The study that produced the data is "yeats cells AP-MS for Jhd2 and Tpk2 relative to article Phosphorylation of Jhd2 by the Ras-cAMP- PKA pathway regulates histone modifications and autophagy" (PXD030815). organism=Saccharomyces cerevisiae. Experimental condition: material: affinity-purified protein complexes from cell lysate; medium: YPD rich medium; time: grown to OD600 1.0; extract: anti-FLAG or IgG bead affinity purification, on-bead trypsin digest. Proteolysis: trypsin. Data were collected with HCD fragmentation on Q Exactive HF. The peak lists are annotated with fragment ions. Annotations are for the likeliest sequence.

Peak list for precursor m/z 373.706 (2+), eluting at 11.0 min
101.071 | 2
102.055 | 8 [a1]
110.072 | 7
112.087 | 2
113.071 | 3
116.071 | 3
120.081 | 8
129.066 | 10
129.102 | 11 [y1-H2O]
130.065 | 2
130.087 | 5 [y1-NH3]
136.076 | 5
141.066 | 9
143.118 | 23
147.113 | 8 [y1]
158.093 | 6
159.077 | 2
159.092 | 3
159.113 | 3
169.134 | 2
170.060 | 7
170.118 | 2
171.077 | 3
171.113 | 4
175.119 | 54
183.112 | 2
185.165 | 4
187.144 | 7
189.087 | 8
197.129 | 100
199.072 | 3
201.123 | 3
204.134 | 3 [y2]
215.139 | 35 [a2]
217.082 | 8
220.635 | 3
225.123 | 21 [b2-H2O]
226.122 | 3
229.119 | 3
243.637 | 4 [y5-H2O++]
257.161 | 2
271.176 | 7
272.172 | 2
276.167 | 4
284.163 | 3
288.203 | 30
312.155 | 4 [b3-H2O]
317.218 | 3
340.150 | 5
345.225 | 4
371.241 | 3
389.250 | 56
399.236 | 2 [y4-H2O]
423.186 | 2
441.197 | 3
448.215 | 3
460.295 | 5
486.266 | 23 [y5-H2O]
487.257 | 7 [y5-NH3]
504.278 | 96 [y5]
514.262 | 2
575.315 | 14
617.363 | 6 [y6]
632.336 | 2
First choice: EISVNGK, probability 90%
Cleavages seen: 4 of 6
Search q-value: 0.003
Peptide ends: one end was not made by the enzyme
Order not fixed by the main ion series: S3-N5